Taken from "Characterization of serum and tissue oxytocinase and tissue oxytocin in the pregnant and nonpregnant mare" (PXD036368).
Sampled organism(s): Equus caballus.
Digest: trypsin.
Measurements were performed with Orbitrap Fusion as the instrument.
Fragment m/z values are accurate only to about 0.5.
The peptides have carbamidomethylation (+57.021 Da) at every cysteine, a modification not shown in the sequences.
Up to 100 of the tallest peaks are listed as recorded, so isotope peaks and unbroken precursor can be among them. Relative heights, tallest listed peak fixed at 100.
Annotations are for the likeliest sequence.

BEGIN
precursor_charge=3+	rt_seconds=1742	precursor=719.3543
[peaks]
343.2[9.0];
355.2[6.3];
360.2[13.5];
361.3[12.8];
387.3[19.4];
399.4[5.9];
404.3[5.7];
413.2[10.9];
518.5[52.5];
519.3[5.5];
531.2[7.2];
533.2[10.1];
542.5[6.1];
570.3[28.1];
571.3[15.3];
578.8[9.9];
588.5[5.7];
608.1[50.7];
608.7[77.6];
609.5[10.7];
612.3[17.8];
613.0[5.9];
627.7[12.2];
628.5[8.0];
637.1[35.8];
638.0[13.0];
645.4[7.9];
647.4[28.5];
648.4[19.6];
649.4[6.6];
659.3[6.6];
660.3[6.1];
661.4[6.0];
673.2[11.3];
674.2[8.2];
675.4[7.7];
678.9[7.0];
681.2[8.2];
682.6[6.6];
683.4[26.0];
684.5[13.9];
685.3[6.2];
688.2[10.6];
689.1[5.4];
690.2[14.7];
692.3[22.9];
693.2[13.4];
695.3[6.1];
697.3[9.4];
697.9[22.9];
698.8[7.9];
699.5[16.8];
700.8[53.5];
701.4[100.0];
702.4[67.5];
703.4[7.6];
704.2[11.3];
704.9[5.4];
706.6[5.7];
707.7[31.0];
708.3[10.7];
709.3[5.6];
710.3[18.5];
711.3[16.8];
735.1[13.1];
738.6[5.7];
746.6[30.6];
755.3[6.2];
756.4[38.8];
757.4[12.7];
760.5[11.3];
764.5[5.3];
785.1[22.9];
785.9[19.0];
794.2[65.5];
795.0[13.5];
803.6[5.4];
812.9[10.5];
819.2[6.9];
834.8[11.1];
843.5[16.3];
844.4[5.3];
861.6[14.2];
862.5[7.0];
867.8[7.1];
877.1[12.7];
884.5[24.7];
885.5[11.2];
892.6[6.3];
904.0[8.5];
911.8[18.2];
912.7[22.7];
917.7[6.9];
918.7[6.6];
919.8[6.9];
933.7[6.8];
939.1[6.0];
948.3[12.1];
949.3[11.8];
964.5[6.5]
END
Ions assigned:
- 404.3: y4
- 533.2: y5 +E
- 647.4: y6 +N
- 760.5: y7 +I
- 861.6: y8 +T
- 588.5: y11++ +NEA
- 637.1: y12++ +P
- 700.8: y13++ +Q
- 794.2: y15++ +GE
- 570.3: b5
- 756.4: b7 +GE
- 884.5: b8 +Q
- 877.1: b16++
- 912.7: b17++ +A
- 964.5: b9-NH3
- 746.6: b14-H2O++
- 843.5: y16++ or y8-H2O
- 757.4: b7 iso1
- 862.5: y8 iso1
- 885.5: b8 iso1
Candidate peptides: {"LEDLVGEQPNEATINEAASR": "firm, 99%"}
Modifications: none
Molecular formula: C89H146N26O36
Monoisotopic mass: 2155.0393 Da
Error: +0.8 ppm
Observed mass: 2155.041 Da
Order not shown by the fragments: L1-V5, G6-E7, N10-A12, A18-R20